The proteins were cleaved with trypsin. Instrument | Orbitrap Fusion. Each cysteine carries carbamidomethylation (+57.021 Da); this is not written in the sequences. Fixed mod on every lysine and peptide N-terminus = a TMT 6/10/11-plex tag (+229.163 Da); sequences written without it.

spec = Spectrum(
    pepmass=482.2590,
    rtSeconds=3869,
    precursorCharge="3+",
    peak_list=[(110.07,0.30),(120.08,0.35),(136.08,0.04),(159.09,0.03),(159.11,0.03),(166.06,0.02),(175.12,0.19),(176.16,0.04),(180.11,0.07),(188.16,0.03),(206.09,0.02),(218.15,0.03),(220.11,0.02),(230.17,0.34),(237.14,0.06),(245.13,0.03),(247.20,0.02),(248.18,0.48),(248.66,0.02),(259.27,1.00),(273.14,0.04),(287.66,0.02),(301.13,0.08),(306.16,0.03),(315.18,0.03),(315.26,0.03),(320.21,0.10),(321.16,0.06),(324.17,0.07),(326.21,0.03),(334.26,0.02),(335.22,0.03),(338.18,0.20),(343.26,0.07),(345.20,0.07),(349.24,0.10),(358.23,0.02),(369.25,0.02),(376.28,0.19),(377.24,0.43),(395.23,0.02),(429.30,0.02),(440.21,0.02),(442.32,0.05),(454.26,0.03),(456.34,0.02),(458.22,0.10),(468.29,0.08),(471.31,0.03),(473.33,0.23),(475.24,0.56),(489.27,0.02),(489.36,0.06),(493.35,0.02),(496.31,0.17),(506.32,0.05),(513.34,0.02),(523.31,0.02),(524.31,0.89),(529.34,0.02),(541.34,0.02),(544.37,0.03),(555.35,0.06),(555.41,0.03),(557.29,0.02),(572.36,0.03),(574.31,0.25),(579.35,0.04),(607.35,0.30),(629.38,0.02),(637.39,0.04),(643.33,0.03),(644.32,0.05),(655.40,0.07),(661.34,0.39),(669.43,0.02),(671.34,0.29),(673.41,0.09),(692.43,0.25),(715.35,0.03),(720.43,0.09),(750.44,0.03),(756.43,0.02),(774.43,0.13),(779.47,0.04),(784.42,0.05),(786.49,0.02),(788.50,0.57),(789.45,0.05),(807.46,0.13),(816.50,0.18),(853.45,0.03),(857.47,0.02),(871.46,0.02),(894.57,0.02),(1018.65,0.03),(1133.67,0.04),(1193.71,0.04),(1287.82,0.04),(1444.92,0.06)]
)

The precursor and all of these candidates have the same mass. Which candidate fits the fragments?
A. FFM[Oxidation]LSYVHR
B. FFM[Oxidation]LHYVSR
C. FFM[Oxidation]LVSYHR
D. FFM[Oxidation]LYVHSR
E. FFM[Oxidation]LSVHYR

Best fit: E
Looking at matched b and y ions, we get 10 for A, 7 for B, 8 for C, 7 for D and 12 for E.

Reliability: high
What each peak is:
b2 524.31
y3 475.24
b1 377.24
y5 661.34
imm F 120.08
cleaved tag 230.17
b3-CH4SO 607.35
imm H 110.07
b3 671.34
y4 574.31
y2 338.18
y1 175.12
a2 496.31
b5-CH4SO 807.46
y6 774.43
a1 349.24
y3-NH3 458.22
b4-CH4SO 720.43
int(HY) 301.13
int(SVH) 324.17
y2-NH3 321.16
int(VH) 237.14
b4 784.42
y5-NH3 644.32
int(HY-CO) 273.14
imm Y 136.08
int(SVH-H2O) 306.16
y5-H2O 643.33
b5-H2O 853.45
y4++ 287.66
b5 871.46
y4-NH3 557.29
y7-CH4SO 857.47
Probable second peptide in the scan: AGLTTIIAPK/3 at m/z 481.65, with b2 358.23, y1 376.28, b3 471.31, y2 473.33, y3 544.37, b4 572.36, b5 673.41, b6 786.49